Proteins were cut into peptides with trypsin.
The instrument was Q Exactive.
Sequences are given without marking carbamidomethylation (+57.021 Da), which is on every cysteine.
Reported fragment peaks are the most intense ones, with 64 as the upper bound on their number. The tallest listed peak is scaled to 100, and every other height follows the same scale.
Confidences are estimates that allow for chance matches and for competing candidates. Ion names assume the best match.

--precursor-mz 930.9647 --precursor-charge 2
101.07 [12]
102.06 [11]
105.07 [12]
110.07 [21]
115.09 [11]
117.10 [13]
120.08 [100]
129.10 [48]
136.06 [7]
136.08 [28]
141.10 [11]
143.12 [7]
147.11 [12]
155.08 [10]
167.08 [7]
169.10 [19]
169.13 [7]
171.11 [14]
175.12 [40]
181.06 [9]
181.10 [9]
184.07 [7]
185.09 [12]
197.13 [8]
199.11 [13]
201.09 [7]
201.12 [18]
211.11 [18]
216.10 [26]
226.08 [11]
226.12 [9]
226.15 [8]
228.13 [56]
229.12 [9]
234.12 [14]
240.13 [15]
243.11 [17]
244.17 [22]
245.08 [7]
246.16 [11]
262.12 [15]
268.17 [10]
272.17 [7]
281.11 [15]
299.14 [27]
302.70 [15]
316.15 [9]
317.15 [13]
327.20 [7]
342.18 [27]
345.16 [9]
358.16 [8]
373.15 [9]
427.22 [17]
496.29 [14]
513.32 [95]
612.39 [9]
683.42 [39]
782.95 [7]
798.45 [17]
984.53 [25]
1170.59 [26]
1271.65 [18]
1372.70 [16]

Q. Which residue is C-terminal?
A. Residue: arginine (R).

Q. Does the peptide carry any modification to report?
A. No, none to report.

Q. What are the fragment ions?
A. y1+ 175.12 | y2+ 246.16 | y5+ 513.32 | y6+ 612.39 | y7+ 683.42 | y8+ 798.45 | y9+ 984.53 | y11+ 1170.59 | y12+ 1271.65 | y13+ 1372.70 | b2+ 228.13 | b3+ 342.18 | y5-NH3+ 496.29 | b2-NH3+ 211.11 | internal PA-CO 141.10 | internal AV-CO 143.12 | internal PA 169.10 | internal VP-CO 169.13 | internal AV 171.11 | internal VP 197.13 | internal NF-CO 234.12 | internal QN 243.11 | internal NF 262.12 | internal AVP 268.17 | internal GEW 373.15 | imm. Q 101.07 | imm. E 102.06 | imm. F 120.08

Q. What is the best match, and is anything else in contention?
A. {"VQNFTTGEWDAVPAVAR": "99%"}

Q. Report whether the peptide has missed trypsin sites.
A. Missed cleavages: none.

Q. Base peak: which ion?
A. The peak at m/z 120.08 is the ion imm. F, which here means the immonium ion of phenylalanine.

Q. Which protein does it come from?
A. Aconitate hydratase, mitochondrial (tca-3, Q7S4W0), residues 636 to 652.